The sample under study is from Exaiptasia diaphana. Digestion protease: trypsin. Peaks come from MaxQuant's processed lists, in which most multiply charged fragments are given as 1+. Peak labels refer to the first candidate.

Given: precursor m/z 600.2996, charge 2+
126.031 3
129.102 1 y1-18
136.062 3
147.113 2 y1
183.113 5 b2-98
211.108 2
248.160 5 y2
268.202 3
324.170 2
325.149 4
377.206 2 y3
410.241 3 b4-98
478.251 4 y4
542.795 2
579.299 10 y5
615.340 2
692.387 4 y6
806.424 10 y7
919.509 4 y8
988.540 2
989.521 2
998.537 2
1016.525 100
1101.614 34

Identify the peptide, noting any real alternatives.
1. IS[Phospho]LNITTETK - 99%

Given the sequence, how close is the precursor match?
By calculation the m/z is 600.2996, which means an error of 0.0 ppm.

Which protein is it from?
Uncharacterized protein (A0A913WSA4), residues 382 to 391.